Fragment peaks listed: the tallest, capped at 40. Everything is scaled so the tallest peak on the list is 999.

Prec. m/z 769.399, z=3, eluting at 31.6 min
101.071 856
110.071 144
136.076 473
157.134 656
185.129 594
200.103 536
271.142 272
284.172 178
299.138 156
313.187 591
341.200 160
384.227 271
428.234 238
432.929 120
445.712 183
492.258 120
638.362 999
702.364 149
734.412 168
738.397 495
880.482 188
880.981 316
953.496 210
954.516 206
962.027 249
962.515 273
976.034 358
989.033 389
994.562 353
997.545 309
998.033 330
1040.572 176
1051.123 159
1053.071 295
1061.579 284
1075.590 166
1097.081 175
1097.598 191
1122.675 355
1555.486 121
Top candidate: LAQAYYESTRKEN[+0.9840]LPISGHK
Match confidence: more likely than not, 75%
Other possibilities: LAQAYYESTRKENLPISGHK via the M+1 peak - less likely, 15%
Protein match: Filaggrin (FLG, P20930)
Protein positions: 81-100
Organism: Homo sapiens
Interpreted peaks (first sequence): {"immonium Q": 101.07, "immonium H": 110.07, "immonium Y": 136.08, "a_2": 157.13, "b_2": 185.13, "internal-AQA": 271.14, "y_2": 284.17, "b_3": 313.19, "b_4": 384.23, "y_4": 428.23, "internal-PISGH": 492.26, "y_6": 638.36, "y_13^2+": 734.41}

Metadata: The sample analysed here came from Homo sapiens. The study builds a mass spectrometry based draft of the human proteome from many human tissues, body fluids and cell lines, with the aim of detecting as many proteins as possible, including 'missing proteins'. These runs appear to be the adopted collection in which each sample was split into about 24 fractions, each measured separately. The digesting enzyme was trypsin. The method of fragmentation was HCD.